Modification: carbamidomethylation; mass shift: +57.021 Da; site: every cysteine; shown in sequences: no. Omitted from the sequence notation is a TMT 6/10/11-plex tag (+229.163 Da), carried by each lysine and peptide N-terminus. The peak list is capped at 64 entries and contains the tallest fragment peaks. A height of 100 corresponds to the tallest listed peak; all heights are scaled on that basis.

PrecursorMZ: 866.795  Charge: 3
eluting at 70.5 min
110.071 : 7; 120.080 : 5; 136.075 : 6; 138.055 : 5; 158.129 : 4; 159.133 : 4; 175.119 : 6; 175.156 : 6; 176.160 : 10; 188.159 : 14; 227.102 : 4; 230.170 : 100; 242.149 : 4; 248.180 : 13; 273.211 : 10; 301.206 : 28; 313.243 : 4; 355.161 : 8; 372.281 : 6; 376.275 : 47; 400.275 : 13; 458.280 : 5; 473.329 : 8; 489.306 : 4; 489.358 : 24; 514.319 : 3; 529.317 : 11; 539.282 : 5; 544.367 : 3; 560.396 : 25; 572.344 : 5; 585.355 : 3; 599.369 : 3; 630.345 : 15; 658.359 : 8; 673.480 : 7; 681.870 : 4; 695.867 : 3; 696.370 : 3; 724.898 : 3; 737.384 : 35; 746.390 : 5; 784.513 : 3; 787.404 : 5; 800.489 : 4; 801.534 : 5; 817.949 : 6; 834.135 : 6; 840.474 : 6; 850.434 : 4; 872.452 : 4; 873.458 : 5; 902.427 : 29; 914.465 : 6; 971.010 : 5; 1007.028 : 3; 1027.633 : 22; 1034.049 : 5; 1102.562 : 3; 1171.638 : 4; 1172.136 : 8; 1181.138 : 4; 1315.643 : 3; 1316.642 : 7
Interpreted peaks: 376.275 (y1 +K), 489.358 (y2 +I), 560.396 (y3 +A), 673.480 (y4 +L), 801.534 (y5 +Q), 1027.633 (y7 +PE), 514.319 (y7(2+)), 971.010 (y12(2+)), 301.206 (b1 +A), 400.275 (b2 +V), 529.317 (b3 +E), 658.359 (b4 +E), 787.404 (b5 +E), 902.427 (b6 +D), 630.345 (b7(2+) +K), 695.867 (b8(2+) +M), 784.513 (y5-NH3), 737.384 (b9-H3PO4(2+)), 850.434 (b11-H3PO4(2+)), 914.465 (b12-H3PO4(2+)), 273.211 (a1), 372.281 (a2), 834.135 (precursor-H3PO4(3+)), 227.102 (int. PE), 242.149 (int. QL), 355.161 (int. PEQ), 489.306 (int. KM), 539.282 (int. PEQLA), 230.170 (whole tag), 696.370 (b8(2+) isotope)
Proposed peptide: AVEEEDKMT(ph)PEQLAIK (99%)
Modifications: phosphorylation on T9 | Bond coverage: 14 of 15 | Protein's organism: Homo sapiens | Neutral mass: 2597.363 Da

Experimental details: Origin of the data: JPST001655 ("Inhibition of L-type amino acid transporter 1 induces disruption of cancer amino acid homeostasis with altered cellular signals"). Organism(s): Homo sapiens. Protein digestion was performed with trypsin. Instrument of acquisition: Q Exactive.